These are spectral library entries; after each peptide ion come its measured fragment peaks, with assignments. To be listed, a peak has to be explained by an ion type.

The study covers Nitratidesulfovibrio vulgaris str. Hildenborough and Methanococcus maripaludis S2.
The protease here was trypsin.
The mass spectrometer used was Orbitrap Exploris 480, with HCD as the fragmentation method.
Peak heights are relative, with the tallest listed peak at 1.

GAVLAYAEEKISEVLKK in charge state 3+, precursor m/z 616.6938
BEGIN PEAKS
101.071 [0.121] "a2+"
129.066 [0.087] "b2+"
129.103 [0.322] "y1-H2O+"
136.076 [0.100] "Y immonium"
147.113 [0.090] "y1+"
185.130 [0.047] "internal-LA"
185.165 [0.140] "internal-VL-CO"
207.114 [0.064] "internal-AY-CO"
213.161 [0.088] "internal-VL"
228.135 [0.478] "b3+"
235.109 [0.083] "internal-AY"
275.209 [0.100] "y2+"
341.220 [0.076] "b4+"
388.293 [0.061] "y3+"
487.361 [0.047] "y4+"
637.375 [0.172] "y11++"
703.438 [0.141] "y6+"
718.907 [0.508] "y12++"
754.425 [1.000] "y13++"
802.451 [0.053] "y14-NH3++"
810.968 [0.842] "y14++"
816.526 [0.106] "y7+"
860.504 [0.149] "y15++"
944.620 [0.089] "y8+"
1073.663 [0.085] "y9+"
1202.704 [0.075] "y10+"
1273.739 [0.066] "y11+"
END PEAKS
Conf.: 99%